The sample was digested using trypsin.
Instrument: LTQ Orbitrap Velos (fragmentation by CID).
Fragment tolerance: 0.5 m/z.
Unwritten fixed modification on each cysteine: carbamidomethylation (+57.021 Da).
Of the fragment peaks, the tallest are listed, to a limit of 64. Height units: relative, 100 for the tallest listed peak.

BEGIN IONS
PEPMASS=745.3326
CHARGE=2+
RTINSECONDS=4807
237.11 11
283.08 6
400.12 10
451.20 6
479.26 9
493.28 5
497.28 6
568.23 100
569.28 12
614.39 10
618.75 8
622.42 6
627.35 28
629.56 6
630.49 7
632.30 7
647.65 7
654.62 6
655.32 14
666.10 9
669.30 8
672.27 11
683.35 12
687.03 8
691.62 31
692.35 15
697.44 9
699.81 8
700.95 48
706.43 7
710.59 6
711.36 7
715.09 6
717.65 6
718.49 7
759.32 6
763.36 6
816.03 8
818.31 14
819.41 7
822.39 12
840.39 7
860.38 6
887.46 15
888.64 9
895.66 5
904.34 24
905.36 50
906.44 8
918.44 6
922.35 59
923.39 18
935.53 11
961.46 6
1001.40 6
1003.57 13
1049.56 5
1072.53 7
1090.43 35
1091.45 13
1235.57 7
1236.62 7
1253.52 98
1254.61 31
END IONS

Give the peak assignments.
{"y2": 237.11, "y5": 568.23, "y7": 818.31, "y9": 1003.57, "y10": 1090.43, "b7": 672.27, "b8": 759.32, "b9": 922.35, "b12": 1253.52, "b7-NH3": 655.32, "b9-H2O": 904.34, "b9-NH3": 905.36, "b10-H2O": 1001.40, "b12-H2O": 1235.57, "b12-NH3": 1236.62, "y3 or b4": 400.12, "y5 M+1": 569.28, "y7 M+1": 819.41, "b9-NH3 M+1": 906.44, "b9 M+1": 923.39, "y10 M+1": 1091.45, "b12 M+1": 1254.61}

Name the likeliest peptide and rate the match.
DGNLSGQSYPAYFA
Posterior probability: 99%

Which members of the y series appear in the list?
y2, y5, y7, y9 and y10.

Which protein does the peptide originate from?
Surface lipoprotein (p65, Q5ZZN0, Mesomycoplasma hyopneumoniae), residues 68 to 81.